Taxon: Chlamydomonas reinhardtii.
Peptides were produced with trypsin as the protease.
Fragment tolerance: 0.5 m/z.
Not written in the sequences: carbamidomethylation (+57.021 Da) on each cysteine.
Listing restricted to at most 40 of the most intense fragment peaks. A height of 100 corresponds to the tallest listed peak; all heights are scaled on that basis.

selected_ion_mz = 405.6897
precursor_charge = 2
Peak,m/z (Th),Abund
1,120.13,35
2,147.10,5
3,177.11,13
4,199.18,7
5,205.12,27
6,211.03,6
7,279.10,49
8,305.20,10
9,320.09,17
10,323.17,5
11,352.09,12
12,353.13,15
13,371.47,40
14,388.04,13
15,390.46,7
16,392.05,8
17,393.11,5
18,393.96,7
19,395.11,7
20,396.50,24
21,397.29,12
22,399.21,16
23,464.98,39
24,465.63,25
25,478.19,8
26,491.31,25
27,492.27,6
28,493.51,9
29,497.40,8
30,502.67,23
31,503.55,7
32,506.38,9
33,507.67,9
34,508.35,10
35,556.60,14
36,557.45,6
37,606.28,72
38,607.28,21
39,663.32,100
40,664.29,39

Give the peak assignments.
y6 663.32
y5 606.28
b2 205.12
y4 491.31
y5 isotope 607.28
b3 320.09
a2 177.11
y3 305.20
a4 478.19
y4 isotope 492.27
y1 147.10
y6-H2O++ 323.17

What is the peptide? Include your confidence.
FGDWSAK
Match probability: 99%
Alternatives: none

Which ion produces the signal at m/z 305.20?
m/z 305.20 is identified as y3, representing the last 3 residues (SAK), charge 1+.